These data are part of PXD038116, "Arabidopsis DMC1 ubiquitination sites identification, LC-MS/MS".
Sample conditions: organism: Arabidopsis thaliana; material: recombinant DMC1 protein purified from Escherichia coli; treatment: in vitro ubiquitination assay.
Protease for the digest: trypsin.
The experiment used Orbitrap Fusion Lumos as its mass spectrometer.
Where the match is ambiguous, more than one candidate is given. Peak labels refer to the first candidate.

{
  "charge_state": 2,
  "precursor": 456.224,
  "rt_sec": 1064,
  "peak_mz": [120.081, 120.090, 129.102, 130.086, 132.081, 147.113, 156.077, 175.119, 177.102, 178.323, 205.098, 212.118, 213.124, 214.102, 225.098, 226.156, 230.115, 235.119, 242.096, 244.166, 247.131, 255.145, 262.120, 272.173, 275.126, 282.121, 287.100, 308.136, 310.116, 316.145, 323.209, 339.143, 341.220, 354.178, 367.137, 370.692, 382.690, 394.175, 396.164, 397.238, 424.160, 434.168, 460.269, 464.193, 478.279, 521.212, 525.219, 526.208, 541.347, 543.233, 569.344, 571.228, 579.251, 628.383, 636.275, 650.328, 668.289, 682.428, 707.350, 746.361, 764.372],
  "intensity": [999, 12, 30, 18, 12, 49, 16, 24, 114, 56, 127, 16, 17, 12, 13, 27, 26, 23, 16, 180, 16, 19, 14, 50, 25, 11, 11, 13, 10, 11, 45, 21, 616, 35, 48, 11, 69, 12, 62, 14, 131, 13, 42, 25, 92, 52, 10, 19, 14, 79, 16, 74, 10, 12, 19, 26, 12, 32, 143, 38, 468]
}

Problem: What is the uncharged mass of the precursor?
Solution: 910.433 Da, obtained as 2 × (m/z − 1.00728).

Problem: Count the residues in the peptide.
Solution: It has 9 residues.

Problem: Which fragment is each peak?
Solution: imm F 120.081, y1-H2O 129.102, y1-NH3 130.086, y1 147.113, a2 177.102, b2 205.098, y2-H2O 226.156, internal HP 235.119, y2 244.166, b3 262.120, internal GGGD 287.100, internal GDH 310.116, y3-H2O 323.209, y3 341.220, y7^2 354.178, internal GGDH 367.137, y8^2 382.690, b5 434.168, y4-H2O 460.269, y4 478.279, a6 543.233, b6 571.228, y6 650.328, y7 707.350, y8-H2O 746.361, y8 764.372

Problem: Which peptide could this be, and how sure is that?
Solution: FGGGDHPPK [0.99]

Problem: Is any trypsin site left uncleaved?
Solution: No.

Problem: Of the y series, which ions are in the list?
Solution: y1, y2, y3, y4, y6, y7 and y8.

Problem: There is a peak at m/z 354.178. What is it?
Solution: The annotation at m/z 354.178 is y7^2, which stands for the last 7 residues (GGDHPPK), charge 2+.

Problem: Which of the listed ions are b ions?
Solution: b2, b3, b5 and b6.